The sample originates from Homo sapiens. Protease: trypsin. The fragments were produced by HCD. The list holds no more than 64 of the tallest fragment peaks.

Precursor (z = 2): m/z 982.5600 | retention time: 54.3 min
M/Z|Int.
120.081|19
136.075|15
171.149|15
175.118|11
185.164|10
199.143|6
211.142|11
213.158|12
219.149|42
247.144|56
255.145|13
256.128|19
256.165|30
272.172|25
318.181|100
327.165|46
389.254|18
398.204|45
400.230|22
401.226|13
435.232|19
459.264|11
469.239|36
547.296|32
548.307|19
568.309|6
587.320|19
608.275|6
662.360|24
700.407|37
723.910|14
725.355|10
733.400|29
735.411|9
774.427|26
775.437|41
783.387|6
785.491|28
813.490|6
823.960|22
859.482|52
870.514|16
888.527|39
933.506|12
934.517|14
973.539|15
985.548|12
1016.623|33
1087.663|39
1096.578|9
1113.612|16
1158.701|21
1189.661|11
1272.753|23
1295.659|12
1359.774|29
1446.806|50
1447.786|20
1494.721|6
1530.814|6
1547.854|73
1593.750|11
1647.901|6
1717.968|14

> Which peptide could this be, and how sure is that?
FVAVTSSNAAKLLNLYPR
Confidence: fairly confident, 90%
Lower-ranked matches: none

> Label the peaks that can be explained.
* 318.181 = b3
* 1547.854 = y14
* 247.144 = b2
* 859.482 = y16 2+
* 1446.806 = y13
* 219.149 = a2
* 775.437 = y6
* 1087.663 = y9
* 888.527 = y7
* 1016.623 = y8
* 1359.774 = y12
* 774.427 = y14 2+
* 272.172 = y2
* 662.360 = y5
* 1272.753 = y11
* 823.960 = y15 2+
* 1158.701 = y10
* 435.232 = y3
* 120.081 = imm. F
* 587.320 = b6-H2O
* 973.539 = precursor-H2O 2+
* 136.075 = imm. Y
* 1717.968 = y16
* 723.910 = y13 2+
* 255.145 = y2-NH3
* 1189.661 = b12
* 175.118 = y1
* 1530.814 = y14-NH3

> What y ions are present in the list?
y1, y2, y3, y5, y6, y7, y8, y9, y10, y11, y12, y13, y14, y15 and y16.

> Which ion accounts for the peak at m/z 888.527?
The peak at m/z 888.527 is assigned to y7, which represents the last 7 residues (LLNLYPR), charge 1+.